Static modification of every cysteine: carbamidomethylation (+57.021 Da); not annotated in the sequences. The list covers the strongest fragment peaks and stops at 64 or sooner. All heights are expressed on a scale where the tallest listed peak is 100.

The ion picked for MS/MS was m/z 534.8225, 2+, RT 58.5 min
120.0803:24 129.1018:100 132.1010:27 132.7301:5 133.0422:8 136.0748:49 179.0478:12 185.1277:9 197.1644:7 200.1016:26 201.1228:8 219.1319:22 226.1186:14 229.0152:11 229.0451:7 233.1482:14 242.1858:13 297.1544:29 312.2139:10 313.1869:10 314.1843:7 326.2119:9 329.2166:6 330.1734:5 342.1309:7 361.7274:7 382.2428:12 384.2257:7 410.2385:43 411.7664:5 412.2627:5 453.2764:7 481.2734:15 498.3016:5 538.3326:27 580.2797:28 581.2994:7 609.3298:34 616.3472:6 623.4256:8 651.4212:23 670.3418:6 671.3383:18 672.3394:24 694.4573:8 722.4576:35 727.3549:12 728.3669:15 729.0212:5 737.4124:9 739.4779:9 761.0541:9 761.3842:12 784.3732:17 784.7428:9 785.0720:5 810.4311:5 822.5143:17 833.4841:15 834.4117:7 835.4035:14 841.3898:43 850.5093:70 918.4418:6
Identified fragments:
  201.1228 y2-H2O
  219.1319 y2
  242.1858 b2
  297.1544 int. PQA
  313.1869 int. QAI
  326.2119 b6 2+
  361.7274 b7 2+
  384.2257 int. QAIA
  410.2385 int. IPQA
  481.2734 int. PQAIA
  538.3326 b5
  609.3298 int. PQAIAQ
  623.4256 a6
  651.4212 b6
  694.4573 a7
  722.4576 b7
  810.4311 y8-NH3
  822.5143 a8
  833.4841 b8-NH3
  850.5093 b8
First choice: KIPQAIAQLS 0.99
Modifications: none; Chemical formula: C48H85N13O14; Calculated mass: 1067.6339 Da; Explained intensity: 39%; Cleavages seen: 5 of 9; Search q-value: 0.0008; Order not fixed by the main ion series: K1-I2, P3-A5, L9-S10

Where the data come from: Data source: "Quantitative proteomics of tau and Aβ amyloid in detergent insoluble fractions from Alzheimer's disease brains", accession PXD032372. The sample was prepared from Homo sapiens. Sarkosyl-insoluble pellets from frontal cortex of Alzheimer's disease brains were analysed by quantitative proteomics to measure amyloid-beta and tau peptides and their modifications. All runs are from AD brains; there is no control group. Recorded for this sample: material: frontal cortex; clinical group: Alzheimer's disease. For digestion, Lys-N was used. Instrument: Orbitrap Eclipse (fragmentation by HCD).